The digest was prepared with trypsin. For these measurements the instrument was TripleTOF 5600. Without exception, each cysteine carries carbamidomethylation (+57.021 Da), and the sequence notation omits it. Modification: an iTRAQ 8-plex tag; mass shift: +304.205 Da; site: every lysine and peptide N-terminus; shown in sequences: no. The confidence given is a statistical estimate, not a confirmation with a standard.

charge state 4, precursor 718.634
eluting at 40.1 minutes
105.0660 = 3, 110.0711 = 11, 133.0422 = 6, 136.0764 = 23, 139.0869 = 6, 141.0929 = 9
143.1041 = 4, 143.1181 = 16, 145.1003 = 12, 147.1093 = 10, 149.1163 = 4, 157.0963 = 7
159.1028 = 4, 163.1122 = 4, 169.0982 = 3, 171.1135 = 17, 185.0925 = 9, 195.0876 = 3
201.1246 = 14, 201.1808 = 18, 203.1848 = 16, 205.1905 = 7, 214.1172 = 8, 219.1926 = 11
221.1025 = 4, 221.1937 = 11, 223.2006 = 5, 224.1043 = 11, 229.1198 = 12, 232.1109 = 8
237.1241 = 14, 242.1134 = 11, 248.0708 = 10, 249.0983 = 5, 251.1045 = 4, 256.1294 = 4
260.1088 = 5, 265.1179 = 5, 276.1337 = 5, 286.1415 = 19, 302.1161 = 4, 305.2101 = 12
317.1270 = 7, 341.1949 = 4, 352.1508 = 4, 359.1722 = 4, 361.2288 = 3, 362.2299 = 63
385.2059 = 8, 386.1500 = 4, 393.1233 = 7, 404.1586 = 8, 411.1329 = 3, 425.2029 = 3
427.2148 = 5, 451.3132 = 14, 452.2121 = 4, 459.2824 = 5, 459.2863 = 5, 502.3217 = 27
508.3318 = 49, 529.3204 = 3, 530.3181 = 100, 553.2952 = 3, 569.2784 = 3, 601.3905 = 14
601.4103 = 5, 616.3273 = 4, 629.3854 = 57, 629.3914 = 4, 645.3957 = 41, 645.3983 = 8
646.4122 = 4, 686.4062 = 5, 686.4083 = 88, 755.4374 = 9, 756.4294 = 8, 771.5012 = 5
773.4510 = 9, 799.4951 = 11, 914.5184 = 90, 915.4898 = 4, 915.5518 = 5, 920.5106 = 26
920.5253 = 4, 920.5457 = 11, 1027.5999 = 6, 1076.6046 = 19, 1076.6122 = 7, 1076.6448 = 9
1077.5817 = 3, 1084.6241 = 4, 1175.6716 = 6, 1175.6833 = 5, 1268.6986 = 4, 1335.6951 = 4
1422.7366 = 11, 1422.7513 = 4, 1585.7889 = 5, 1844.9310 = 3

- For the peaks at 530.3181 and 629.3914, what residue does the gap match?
  Gap 99.0733: valine (V), residue mass 99.0684.

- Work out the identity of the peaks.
  * 451.3132 = y1 +K
* 508.3318 = y2 +G
* 645.3983 = y3 +H
* 773.4510 = y4 +Q
* 920.5253 = y5 +F
* 1076.6122 = y7 +GV
* 1175.6833 = y8 +V
* 1335.6951 = y9 +C
* 1422.7513 = y10 +S
* 1585.7889 = y11 +Y
* 1844.9310 = y14 +GTT
* 362.2299 = b1 +G
* 459.2863 = b2 +P
* 530.3181 = b3 +A
* 629.3914 = b4 +V
* 686.4083 = b5 +G
* 799.4951 = b6 +I
* 914.5184 = b7 +D
* 1027.5999 = b8 +L
* 1084.6241 = b9 +G
* 755.4374 = y4-18
* 756.4294 = y4-17
* 1268.6986 = b11-18
* 502.3217 = a3
* 601.3905 = a4
* 771.5012 = a6
* 143.1181 = internal AV-28
* 157.0963 = internal VG
* 171.1135 = internal AV
* 195.0876 = internal HG
* 237.1241 = internal TY-28
* 248.0708 = internal SC
* 265.1179 = internal TY
* 276.1337 = internal FQ
* 317.1270 = internal CVG
* 352.1508 = internal TYS
* 385.2059 = internal VGID
* 393.1233 = internal YSC-18
* 404.1586 = internal SCVG
* 411.1329 = internal YSC
* 553.2952 = internal PAVGID
* 110.0711 = imm H
* 133.0422 = imm C(cam)
* 136.0764 = imm Y
* 305.2101 = cleaved tag

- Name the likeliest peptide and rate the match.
  GPAVGIDLGTTYSCVGVFQHGK [near certain, 99%]

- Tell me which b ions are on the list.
  b1, b2, b3, b4, b5, b6, b7, b8 and b9.